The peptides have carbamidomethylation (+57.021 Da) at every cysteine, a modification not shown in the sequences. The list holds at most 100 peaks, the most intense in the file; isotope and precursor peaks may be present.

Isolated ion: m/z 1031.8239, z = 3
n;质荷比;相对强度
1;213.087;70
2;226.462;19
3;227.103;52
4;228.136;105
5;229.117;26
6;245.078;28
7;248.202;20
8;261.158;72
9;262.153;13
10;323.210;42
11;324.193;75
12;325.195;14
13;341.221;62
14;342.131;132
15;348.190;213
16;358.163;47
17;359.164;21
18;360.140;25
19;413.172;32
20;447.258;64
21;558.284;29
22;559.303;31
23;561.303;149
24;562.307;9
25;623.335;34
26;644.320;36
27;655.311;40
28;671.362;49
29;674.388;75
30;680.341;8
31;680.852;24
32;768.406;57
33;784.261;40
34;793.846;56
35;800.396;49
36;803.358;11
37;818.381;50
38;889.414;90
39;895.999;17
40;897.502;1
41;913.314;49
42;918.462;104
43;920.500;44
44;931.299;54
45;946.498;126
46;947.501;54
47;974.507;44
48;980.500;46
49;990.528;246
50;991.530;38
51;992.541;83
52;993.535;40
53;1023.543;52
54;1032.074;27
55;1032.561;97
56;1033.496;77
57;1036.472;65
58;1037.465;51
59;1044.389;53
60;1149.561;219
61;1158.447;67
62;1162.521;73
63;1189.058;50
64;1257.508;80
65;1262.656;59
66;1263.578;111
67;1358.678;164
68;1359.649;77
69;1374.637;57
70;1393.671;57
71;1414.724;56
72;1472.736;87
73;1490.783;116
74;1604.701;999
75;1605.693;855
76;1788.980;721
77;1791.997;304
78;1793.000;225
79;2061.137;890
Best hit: QVLFSFKNPEDAIPDETEDDELNVSGGK
Est. probability: 90%
Mods: none
Chemical formula: C134H205N33O51
Calculated mass: 3092.4462 Da
Mass error: +1.2 ppm
Intensity explained: 42%
Protein: SUMO ligase (MMS21, A0A1D8PKF6)
Residues: 163-190
Protein's organism: Candida albicans
Precursor neutral mass: 3092.450 Da
Order not fixed by the main ion series: Q1-V2, F4-I13, P14-E16, D20-E21, G26-K28
Interpreted peaks:
228.136  b(2)
261.158  y(3)
323.210  b(3)-H2O
324.193  b(3)-NH3
325.195  b(3)-NH3 isotope
341.221  b(3)
342.131  internal PED
348.190  y(4)
358.163  internal DEL
359.164  internal DEL isotope
360.140  internal ETE
413.172  internal PEDA
447.258  y(5)
561.303  y(6)
562.307  y(6) isotope
674.388  y(7)
680.341  b(12)-NH3++
793.846  y(15)-H2O++
918.462  y(9)
1033.496  y(10)
1162.521  y(11)
1263.578  y(12)
1358.678  b(12)-H2O
1604.701  y(15)
1605.693  y(15) isotope

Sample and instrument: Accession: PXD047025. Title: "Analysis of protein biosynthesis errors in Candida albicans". The sample originates from Candida albicans. Sample details: strain: T0; genotype: wild type; material: cells; medium: YPD; time: exponential phase (OD 1.0-1.5). The proteins were cleaved with trypsin. Spectra were acquired on Q Exactive.